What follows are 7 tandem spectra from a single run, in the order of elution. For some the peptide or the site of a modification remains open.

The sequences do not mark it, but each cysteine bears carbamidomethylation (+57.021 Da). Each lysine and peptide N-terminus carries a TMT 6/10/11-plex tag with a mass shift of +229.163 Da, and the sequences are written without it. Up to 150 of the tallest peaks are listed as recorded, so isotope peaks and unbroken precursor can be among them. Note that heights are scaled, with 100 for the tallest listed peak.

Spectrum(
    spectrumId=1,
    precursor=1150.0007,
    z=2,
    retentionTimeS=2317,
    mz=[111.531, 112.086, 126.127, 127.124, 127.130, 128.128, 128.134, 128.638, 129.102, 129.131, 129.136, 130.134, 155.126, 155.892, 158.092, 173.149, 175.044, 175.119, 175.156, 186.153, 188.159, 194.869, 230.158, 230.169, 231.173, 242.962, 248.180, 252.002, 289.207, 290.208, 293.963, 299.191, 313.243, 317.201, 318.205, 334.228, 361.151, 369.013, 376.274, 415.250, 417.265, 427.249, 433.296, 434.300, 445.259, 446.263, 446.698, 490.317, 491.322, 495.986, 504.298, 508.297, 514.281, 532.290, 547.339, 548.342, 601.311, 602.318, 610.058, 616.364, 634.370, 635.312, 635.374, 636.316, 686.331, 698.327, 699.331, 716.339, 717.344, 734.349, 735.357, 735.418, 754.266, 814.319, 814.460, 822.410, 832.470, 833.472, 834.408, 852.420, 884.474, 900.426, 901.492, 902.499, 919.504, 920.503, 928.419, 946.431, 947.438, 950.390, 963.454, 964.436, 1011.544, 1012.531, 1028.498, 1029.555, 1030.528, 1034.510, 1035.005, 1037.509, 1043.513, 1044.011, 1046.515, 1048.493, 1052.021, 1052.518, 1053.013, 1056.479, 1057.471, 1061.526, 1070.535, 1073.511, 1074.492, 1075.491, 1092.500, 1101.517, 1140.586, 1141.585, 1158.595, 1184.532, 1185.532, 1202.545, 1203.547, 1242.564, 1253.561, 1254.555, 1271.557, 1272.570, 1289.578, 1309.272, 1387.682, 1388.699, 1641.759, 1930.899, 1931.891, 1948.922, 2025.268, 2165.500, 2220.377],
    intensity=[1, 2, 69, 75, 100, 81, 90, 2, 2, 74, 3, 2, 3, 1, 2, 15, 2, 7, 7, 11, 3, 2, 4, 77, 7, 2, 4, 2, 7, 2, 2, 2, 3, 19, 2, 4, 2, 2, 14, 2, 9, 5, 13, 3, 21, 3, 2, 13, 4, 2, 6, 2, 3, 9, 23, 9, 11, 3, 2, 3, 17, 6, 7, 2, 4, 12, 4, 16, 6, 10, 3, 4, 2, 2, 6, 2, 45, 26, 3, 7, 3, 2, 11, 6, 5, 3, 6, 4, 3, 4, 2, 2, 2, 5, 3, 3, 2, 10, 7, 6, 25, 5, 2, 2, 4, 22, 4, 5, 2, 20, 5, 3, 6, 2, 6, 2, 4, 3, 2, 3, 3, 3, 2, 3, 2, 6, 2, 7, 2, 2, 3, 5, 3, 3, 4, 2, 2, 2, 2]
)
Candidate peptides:
1. SQSSDT(ph)EQQS(ph)PTSGGGK (prob. 0.60)
2. SQSS(ph)DTEQQS(ph)PTSGGGK (prob. 0.35)
Precursor neutral mass: 2297.987 Da
Fragment ions for the first candidate:
- tag reporter, 126.127
- tag reporter, 127.124
- tag reporter, 127.130
- tag reporter, 128.128
- tag reporter, 128.134
- tag reporter, 129.131
- tag reporter, 129.136
- tag reporter, 130.134
- tag ion, 230.169
- tag ion iso1, 231.173
- a1, 289.207
- a1 iso1, 290.208
- b1, 317.201
- b1 iso1, 318.205
- y1, 376.274
- a2, 417.265
- b2-H2O, 427.249
- y2, 433.296
- y2 iso1, 434.300
- b2, 445.259
- b2 iso1, 446.263
- y3, 490.317
- y3 iso1, 491.322
- a3, 504.298
- b3-H2O, 514.281
- b3, 532.290
- y4, 547.339
- y4 iso1, 548.342
- b4-H2O, 601.311
- b4-H2O iso1, 602.318
- y5-H2O, 616.364
- y5, 634.370
- y5 iso1, 635.374
- b5-H2O, 716.339
- b5-H2O iso1, 717.344
- b5, 734.349
- b5 iso1, 735.357
- y6, 735.418
- y7-H2O, 814.460
- y7, 832.470
- y7 iso1, 833.472
- y8-H3PO4, 901.492
- y8-H3PO4 iso1, 902.499
- b7-H3PO4, 946.431
- b7-H3PO4 iso1, 947.438
- y9-H3PO4, 1029.555
- b8-H3PO4, 1074.492
- b8-H3PO4 iso1, 1075.491
- b9-H3PO4, 1202.545
- b9-H3PO4 iso1, 1203.547

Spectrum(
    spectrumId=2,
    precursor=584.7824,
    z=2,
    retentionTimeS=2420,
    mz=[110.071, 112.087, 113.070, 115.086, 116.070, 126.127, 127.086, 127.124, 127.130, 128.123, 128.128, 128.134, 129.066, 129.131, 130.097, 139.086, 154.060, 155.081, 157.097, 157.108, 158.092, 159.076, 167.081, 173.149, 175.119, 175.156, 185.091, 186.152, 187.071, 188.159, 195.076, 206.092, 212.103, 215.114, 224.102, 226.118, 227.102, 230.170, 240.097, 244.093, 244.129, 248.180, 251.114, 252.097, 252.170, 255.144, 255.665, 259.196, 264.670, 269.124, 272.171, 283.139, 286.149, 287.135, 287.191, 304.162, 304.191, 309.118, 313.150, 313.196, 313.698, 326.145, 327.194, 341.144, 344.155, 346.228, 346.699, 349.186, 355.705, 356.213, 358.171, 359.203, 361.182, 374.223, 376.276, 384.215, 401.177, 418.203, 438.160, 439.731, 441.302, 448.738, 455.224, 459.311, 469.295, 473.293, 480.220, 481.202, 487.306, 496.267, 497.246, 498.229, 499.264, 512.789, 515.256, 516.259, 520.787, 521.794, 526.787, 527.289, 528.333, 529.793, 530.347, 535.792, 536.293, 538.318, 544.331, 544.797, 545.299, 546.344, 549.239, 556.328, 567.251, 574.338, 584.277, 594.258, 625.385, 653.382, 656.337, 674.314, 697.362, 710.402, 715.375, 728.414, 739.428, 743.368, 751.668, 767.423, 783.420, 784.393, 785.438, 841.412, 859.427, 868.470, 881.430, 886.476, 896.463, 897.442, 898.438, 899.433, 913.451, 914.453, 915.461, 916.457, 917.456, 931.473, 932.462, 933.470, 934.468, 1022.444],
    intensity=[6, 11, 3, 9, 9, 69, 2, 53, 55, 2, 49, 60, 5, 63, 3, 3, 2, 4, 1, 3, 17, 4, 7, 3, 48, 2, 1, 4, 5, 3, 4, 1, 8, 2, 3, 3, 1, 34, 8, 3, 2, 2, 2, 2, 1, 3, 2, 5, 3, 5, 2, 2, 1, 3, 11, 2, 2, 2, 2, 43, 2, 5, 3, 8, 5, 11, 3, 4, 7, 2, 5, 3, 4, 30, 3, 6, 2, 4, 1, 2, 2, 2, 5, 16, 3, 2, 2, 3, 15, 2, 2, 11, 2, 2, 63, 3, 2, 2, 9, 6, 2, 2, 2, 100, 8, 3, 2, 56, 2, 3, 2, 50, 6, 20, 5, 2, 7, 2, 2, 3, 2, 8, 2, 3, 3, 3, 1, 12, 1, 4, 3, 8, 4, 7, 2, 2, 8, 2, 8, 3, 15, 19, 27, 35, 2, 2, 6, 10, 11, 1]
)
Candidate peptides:
1. GSLS(ph)PGGER (prob. 0.99)
Matched intensity: 62% | Precursor neutral mass: 1167.550 Da
Fragment ions:
- Imm-R-NH3, 112.087
- tag reporter, 126.127
- int(PG-CO), 127.086
- tag reporter, 127.124
- tag reporter, 127.130
- tag reporter, 128.123
- tag reporter, 128.128
- tag reporter, 128.134
- tag reporter, 129.131
- int(PG), 155.081
- y1-H2O, 157.108
- y1-NH3, 158.092
- int(GE-CO), 159.076
- y1, 175.119
- int(GE), 187.071
- int(PGG), 212.103
- tag ion, 230.170
- int(GGE), 244.093
- a1, 259.196
- y2-H2O, 286.149
- y2-NH3, 287.135
- b1, 287.191
- y2, 304.162
- int(PGGE), 341.144
- y3-NH3, 344.155
- a2, 346.228
- y7-H3PO4++, 349.186
- b2-H2O, 356.213
- y3, 361.182
- b2, 374.223
- y4-NH3, 401.177
- y4, 418.203
- a3, 459.311
- b3-H2O, 469.295
- b3, 487.306
- y5-H2O, 497.246
- y5-NH3, 498.229
- y5, 515.256
- y5 iso1, 516.259
- precursor-H3PO4++, 535.792
- precursor-H3PO4++ iso1, 536.293
- b4-H3PO4, 556.328
- b5-H3PO4, 653.382
- y7-H3PO4, 697.362
- b6-H3PO4, 710.402
- b7-H3PO4, 767.423
- y8-H3PO4, 784.393
- b8-H3PO4, 896.463

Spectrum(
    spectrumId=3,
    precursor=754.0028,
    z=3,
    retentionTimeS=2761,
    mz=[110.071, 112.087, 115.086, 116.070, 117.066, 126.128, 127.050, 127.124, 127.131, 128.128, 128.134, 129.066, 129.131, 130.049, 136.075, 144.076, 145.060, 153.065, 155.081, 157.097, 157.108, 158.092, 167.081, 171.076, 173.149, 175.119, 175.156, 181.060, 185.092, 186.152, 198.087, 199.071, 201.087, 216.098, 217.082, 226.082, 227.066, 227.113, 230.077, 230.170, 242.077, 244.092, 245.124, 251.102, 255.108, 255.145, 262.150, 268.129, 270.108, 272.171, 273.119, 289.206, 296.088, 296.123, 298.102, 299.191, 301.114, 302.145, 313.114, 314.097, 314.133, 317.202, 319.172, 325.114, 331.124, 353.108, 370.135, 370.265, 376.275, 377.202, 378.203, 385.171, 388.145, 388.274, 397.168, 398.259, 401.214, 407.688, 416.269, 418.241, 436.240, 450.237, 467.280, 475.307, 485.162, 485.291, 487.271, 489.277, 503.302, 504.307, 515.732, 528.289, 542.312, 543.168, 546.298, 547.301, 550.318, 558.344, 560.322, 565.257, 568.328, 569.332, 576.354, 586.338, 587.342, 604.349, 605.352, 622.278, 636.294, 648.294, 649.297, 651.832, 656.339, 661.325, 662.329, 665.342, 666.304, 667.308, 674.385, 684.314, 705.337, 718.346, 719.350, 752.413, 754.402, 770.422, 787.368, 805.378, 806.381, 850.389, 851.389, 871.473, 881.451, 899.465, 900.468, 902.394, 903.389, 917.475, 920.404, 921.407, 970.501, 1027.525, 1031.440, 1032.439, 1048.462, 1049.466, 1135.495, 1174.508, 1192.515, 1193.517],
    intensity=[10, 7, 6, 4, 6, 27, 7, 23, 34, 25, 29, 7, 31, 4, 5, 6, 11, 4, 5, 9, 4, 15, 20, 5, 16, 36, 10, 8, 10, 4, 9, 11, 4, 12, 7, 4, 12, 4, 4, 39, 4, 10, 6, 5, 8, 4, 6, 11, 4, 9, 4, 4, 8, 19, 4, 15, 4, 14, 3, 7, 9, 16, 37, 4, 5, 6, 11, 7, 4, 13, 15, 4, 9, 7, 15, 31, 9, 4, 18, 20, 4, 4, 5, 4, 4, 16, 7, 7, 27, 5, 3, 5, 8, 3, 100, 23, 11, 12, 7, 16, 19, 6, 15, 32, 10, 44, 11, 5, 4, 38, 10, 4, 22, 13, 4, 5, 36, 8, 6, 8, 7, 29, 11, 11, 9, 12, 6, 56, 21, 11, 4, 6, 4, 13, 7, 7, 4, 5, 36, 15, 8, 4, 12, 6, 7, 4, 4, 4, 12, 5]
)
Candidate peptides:
1. SVST(ph)PSEAGSQDSGDGAVGSR (prob. 0.75)
2. SVSTPS(ph)EAGSQDSGDGAVGSR (prob. 0.20)
Precursor neutral mass: 2258.987 Da
Fragment ions for the first candidate:
- Imm-R-NH3, 112.087
- int(GS-CO), 117.066
- tag reporter, 126.128
- int(GS-H2O), 127.050
- tag reporter, 127.124
- tag reporter, 127.131
- tag reporter, 128.128
- tag reporter, 128.134
- int(AG), 129.066
- tag reporter, 129.131
- int(GS), 145.060
- int(VG), 157.097
- y1-H2O, 157.108
- y1-NH3, 158.092
- int(PS-H2O), 167.081
- y1, 175.119
- int(PS), 185.092
- int(SQ-H2O), 198.087
- int(SE-H2O), 199.071
- int(EA), 201.087
- int(SQ), 216.098
- int(SE), 217.082
- int(GDG), 230.077
- tag ion, 230.170
- int(QD), 244.092
- y2-NH3, 245.124
- int(GSQ-H2O), 255.108
- y2, 262.150
- int(GSQ), 273.119
- a1, 289.206
- int(PSE-H2O), 296.123
- int(GDGA), 301.114
- y3-NH3, 302.145
- int(SQD-H2O), 313.114
- int(PSE), 314.133
- b1, 317.202
- y3, 319.172
- int(SQD), 331.124
- int(PSEA), 385.171
- int(GSQD), 388.145
- a2, 388.274
- b2-H2O, 398.259
- y4-NH3, 401.214
- b2, 416.269
- y4, 418.241
- a3, 475.307
- b3-H2O, 485.291
- y5, 489.277
- b3, 503.302
- b3 iso1, 504.307
- y11-H2O++, 515.732
- y6-H2O, 528.289
- y6, 546.298
- y6 iso1, 547.301
- b4-H3PO4, 586.338
- b4-H3PO4 iso1, 587.342
- y7, 661.325
- y7 iso1, 662.329
- b4-H2O, 666.304
- b4-H2O iso1, 667.308
- b4, 684.314
- y8, 718.346
- y8 iso1, 719.350
- b6-H3PO4, 770.422
- y9-H2O, 787.368
- y9, 805.378
- y9 iso1, 806.381
- b6-H2O, 850.389
- b6-H2O iso1, 851.389
- b7-H3PO4, 899.465
- b7-H3PO4 iso1, 900.468
- y10-H2O, 902.394
- y10-H2O iso1, 903.389
- y10, 920.404
- y10 iso1, 921.407
- b8-H3PO4, 970.501
- b9-H3PO4, 1027.525
- y11-NH3, 1031.440
- y11-NH3 iso1, 1032.439
- y11, 1048.462
- y11 iso1, 1049.466
- y12, 1135.495
- y13-H2O, 1174.508
- y13, 1192.515
- y13 iso1, 1193.517

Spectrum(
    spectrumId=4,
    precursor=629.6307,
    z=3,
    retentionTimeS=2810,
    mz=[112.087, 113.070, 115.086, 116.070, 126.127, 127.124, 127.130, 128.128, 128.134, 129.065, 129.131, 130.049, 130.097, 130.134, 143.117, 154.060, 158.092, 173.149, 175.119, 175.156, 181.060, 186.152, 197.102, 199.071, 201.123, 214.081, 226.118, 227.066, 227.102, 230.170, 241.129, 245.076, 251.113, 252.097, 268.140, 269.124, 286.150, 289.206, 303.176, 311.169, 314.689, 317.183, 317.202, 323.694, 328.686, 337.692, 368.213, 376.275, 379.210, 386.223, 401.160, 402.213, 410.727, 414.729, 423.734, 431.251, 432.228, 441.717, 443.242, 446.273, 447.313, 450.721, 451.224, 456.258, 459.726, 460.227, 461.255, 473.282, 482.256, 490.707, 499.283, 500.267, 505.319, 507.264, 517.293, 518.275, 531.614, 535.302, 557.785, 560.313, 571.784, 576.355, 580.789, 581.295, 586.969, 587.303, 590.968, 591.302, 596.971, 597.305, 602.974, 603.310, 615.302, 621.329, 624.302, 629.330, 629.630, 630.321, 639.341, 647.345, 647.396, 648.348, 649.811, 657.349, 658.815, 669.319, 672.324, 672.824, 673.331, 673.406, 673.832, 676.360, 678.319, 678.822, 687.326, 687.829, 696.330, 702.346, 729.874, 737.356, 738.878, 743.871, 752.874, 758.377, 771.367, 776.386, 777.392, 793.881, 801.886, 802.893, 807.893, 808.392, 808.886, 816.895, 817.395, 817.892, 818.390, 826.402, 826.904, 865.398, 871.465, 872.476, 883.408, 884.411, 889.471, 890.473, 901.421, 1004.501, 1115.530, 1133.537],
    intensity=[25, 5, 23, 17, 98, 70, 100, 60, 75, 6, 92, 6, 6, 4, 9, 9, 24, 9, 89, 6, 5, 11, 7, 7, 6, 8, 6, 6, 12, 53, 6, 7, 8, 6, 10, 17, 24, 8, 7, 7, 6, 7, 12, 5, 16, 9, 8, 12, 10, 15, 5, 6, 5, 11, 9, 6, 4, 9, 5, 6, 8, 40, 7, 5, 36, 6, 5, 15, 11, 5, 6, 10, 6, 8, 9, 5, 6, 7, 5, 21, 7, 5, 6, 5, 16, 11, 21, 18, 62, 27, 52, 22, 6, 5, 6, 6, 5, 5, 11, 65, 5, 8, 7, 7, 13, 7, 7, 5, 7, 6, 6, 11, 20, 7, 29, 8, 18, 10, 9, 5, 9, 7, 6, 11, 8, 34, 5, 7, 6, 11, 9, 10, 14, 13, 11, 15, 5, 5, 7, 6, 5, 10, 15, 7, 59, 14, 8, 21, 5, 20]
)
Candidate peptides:
1. SS(ph)GGREDLESSGLQR (prob. 0.90)
2. S(ph)SGGREDLESSGLQR (prob. 0.10)
Matched intensity: 60% | Precursor neutral mass: 1885.870 Da
Fragment ions for the first candidate:
- Imm-R-NH3, 112.087
- tag reporter, 126.127
- tag reporter, 127.124
- tag reporter, 127.130
- tag reporter, 128.128
- tag reporter, 128.134
- tag reporter, 129.131
- tag reporter, 130.134
- y1-NH3, 158.092
- y1, 175.119
- int(ED-H2O), 227.066
- tag ion, 230.170
- int(ED), 245.076
- y2-NH3, 286.150
- a1, 289.206
- y2, 303.176
- b1, 317.202
- b5-H3PO4++, 328.686
- b2-H3PO4, 386.223
- b3-H3PO4, 443.242
- b7-H3PO4++, 450.721
- b7-H3PO4++ iso1, 451.224
- y4-NH3, 456.258
- y4, 473.282
- b7-H2O++, 490.707
- b4-H3PO4, 500.267
- b8-H3PO4++, 507.264
- y5, 560.313
- b9-H3PO4++, 571.784
- precursor-H3PO4+++, 596.971
- precursor-H3PO4+++ iso1, 597.305
- b10-H3PO4++, 615.302
- precursor+++, 629.630
- y6, 647.345
- y6 iso1, 648.348
- b11-H3PO4++, 658.815
- b12-H3PO4++, 687.326
- b12-H3PO4++ iso1, 687.829
- y13++, 702.346
- b13-H3PO4++, 743.871
- y7-H2O, 758.377
- y7, 776.386
- y7 iso1, 777.392
- b14-H3PO4++, 807.893
- b14-H3PO4++ iso1, 808.392
- b14-H3PO4++ iso2, 808.886
- y8-H2O, 871.465
- y8, 889.471
- y8 iso1, 890.473
- y9, 1004.501
- y10-H2O, 1115.530
- y10, 1133.537

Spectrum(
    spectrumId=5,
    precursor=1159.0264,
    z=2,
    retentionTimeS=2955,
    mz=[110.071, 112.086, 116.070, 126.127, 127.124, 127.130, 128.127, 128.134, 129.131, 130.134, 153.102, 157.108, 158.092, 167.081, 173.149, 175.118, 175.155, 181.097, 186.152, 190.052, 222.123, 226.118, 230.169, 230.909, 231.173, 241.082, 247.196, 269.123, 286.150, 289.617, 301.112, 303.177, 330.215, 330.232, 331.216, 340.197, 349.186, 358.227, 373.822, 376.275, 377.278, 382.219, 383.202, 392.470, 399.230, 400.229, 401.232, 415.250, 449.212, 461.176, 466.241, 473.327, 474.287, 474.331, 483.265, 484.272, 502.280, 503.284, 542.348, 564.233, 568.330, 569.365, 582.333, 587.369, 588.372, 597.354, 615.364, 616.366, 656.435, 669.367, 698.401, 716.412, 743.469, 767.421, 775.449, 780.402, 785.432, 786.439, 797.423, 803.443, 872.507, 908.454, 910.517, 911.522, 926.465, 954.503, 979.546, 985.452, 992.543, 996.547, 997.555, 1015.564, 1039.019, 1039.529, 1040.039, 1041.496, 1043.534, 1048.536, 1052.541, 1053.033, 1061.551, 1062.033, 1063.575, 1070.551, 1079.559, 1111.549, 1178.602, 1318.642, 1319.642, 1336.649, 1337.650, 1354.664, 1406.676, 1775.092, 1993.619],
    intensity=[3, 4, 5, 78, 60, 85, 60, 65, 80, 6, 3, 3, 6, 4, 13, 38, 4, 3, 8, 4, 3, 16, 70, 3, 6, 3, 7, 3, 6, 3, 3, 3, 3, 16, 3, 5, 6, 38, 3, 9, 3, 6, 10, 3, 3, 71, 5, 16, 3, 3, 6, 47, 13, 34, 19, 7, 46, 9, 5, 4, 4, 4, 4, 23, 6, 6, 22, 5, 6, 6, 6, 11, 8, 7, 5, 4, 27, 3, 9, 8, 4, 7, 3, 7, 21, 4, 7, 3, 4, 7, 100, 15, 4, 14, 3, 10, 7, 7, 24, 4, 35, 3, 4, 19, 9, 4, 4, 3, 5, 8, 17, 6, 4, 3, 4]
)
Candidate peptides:
1. QGSITS(ph)PQANEQSVT(ph)PQR (prob. 0.98)
Matched intensity: 61% | Precursor neutral mass: 2316.038 Da
Fragment ions:
- Imm-R-NH3, 112.086
- tag reporter, 126.127
- tag reporter, 127.124
- tag reporter, 127.130
- tag reporter, 128.127
- tag reporter, 128.134
- tag reporter, 129.131
- tag reporter, 130.134
- y1-H2O, 157.108
- y1-NH3, 158.092
- y1, 175.118
- tag ion, 230.169
- tag ion iso1, 231.173
- y2-NH3, 286.150
- y2, 303.177
- a1, 330.232
- b1, 358.227
- y3-H2O, 382.219
- y3-NH3, 383.202
- y3, 400.229
- y3 iso1, 401.232
- b2, 415.250
- a3, 474.287
- y4-H3PO4, 483.265
- y4-H3PO4 iso1, 484.272
- b3, 502.280
- b3 iso1, 503.284
- y5-H3PO4, 582.333
- a4, 587.369
- a4 iso1, 588.372
- b4-H2O, 597.354
- b4, 615.364
- b4 iso1, 616.366
- y6-H3PO4, 669.367
- b5-H2O, 698.401
- b5, 716.412
- b6-H3PO4, 785.432
- b6-H3PO4 iso1, 786.439
- y7-H3PO4, 797.423
- y8-H3PO4, 926.465
- y10-H3PO4, 1111.549
- y12-H3PO4, 1336.649

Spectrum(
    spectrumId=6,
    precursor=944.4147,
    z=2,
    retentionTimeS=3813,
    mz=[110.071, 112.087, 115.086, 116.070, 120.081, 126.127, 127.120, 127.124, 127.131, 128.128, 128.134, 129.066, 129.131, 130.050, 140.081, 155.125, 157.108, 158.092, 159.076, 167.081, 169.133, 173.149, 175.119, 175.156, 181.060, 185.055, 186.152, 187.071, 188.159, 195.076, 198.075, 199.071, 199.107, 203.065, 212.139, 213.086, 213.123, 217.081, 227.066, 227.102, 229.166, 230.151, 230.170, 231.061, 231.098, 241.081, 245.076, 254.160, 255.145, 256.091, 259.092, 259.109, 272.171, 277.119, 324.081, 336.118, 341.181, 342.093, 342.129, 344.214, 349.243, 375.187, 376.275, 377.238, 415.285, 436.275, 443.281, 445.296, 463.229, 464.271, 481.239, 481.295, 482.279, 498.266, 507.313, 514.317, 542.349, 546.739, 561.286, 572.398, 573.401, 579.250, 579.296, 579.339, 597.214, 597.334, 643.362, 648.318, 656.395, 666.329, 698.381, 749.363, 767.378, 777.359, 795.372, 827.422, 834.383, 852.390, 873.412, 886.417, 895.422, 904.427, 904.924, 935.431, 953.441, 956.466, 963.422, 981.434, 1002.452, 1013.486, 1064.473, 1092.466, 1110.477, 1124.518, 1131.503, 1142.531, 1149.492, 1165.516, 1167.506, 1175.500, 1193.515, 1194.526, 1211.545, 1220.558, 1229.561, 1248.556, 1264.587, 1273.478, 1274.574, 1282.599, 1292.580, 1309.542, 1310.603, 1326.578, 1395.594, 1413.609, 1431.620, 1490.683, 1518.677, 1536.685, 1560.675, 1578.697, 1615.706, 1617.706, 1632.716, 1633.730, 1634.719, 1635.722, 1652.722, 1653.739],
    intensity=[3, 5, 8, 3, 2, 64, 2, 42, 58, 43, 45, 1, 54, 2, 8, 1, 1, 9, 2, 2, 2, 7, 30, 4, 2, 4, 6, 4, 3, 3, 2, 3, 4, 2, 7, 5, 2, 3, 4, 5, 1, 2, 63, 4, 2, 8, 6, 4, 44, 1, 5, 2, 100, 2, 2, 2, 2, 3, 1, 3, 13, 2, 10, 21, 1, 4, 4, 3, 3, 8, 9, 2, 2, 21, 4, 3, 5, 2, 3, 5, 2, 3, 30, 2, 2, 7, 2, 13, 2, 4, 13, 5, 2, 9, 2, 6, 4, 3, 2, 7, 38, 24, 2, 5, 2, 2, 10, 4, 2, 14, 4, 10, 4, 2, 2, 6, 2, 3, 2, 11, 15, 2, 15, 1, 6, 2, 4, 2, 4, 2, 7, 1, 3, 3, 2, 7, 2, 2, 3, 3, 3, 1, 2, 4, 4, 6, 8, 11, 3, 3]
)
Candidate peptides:
1. FSDS(ph)EGEETVPEPR (prob. 0.99)
Matched intensity: 73% | Precursor neutral mass: 1886.815 Da
Fragment ions:
- Imm-R-NH3, 112.087
- Imm-F, 120.081
- tag reporter, 126.127
- tag reporter, 127.120
- tag reporter, 127.124
- tag reporter, 127.131
- tag reporter, 128.128
- tag reporter, 128.134
- tag reporter, 129.131
- y1-H2O, 157.108
- y1-NH3, 158.092
- int(EG-CO), 159.076
- y1, 175.119
- int(SD-H2O), 185.055
- int(EG), 187.071
- int(PE-CO), 199.107
- int(SD), 203.065
- int(ET-H2O), 213.086
- int(PE), 227.102
- tag ion, 230.170
- int(ET), 231.098
- int(EE-H2O), 241.081
- y2-H2O, 254.160
- y2-NH3, 255.145
- int(EE), 259.092
- y2, 272.171
- a1, 349.243
- b1, 377.238
- a2, 436.275
- b2, 464.271
- y4-NH3, 481.239
- y4, 498.266
- b3-H2O, 561.286
- b3, 579.296
- y5, 597.334
- b4-H3PO4, 648.318
- y6, 698.381
- b5-H3PO4, 777.359
- y7, 827.422
- b6-H3PO4, 834.383
- precursor-H3PO4++, 895.422
- y8, 956.466
- b7-H3PO4, 963.422
- y9, 1013.486
- b8-H3PO4, 1092.466
- y10-H2O, 1124.518
- y10, 1142.531
- b9-H3PO4, 1193.515
- b9-H3PO4 iso1, 1194.526
- y11-H3PO4, 1211.545
- b9-H2O, 1273.478
- b10-H3PO4, 1292.580
- y12-H3PO4, 1326.578
- y13-H3PO4, 1413.609
- b12-H3PO4, 1518.677

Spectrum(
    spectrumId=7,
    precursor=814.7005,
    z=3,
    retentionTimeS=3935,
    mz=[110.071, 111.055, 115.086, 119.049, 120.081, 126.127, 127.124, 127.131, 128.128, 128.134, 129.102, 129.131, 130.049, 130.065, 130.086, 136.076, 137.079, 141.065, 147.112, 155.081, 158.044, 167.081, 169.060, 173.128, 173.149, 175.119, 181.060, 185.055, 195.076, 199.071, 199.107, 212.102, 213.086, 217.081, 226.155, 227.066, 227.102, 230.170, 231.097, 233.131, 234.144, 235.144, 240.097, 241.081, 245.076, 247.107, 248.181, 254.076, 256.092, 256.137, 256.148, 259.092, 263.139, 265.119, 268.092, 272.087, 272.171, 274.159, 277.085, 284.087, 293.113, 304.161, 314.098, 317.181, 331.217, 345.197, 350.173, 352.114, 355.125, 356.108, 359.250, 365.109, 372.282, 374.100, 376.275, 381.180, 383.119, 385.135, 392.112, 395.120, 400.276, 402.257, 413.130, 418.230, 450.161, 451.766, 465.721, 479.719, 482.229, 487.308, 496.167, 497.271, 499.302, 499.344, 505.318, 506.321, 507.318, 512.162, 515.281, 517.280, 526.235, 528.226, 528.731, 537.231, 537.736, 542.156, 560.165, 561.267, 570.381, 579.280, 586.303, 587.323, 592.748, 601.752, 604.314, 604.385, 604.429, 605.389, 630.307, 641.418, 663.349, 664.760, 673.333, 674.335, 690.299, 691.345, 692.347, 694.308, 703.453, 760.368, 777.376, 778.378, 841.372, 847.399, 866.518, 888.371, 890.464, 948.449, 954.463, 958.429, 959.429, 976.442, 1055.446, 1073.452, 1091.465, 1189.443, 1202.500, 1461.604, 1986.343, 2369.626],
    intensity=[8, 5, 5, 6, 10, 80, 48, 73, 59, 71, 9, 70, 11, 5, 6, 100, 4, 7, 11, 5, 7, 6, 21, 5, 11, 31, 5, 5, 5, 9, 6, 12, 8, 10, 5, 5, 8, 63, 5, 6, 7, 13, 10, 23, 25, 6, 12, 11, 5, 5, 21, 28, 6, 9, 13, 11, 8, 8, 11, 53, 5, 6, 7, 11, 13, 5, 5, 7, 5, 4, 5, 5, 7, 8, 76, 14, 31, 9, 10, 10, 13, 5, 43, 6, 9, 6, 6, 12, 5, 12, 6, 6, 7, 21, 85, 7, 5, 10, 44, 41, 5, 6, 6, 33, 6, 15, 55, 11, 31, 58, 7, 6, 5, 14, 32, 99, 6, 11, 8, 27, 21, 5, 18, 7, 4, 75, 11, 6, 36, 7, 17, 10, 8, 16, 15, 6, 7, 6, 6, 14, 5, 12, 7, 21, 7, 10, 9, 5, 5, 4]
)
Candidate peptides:
1. TADSSS(ph)SEDEEEYVVEK (prob. 0.50)
2. TADSSSS(ph)EDEEEYVVEK (prob. 0.45)
Precursor neutral mass: 2441.080 Da
Fragment ions for the first candidate:
- tag reporter, 126.127
- tag reporter, 127.124
- tag reporter, 127.131
- tag reporter, 128.128
- tag reporter, 128.134
- tag reporter, 129.131
- Imm-Y, 136.076
- Imm-Y iso1, 137.079
- tag ion, 230.170
- b1, 331.217
- y1-NH3, 359.250
- y1, 376.275
- b2, 402.257
- y2-H2O, 487.308
- y2, 505.318
- y2 iso1, 506.321
- b3, 517.280
- b4-H2O, 586.303
- b4, 604.314
- y3, 604.385
- y3 iso1, 605.389
- a5, 663.349
- b5-H2O, 673.333
- b5-H2O iso1, 674.335
- b5, 691.345
- b5 iso1, 692.347
- y4, 703.453
- b6-H3PO4, 760.368
- b7-H3PO4, 847.399
- y5, 866.518
- b8-H3PO4, 976.442
- b9-H3PO4, 1091.465
- b9, 1189.443

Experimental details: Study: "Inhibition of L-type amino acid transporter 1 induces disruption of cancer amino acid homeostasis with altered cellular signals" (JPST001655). Organism(s): Homo sapiens. Experimental condition: material: biliary tract cancer cells; strain: KKU-100; time: 15 min; extract: Fe(III)-IMAC phosphopeptide enrichment. Enzyme used for proteolysis: trypsin. The experiment used Q Exactive as its mass spectrometer.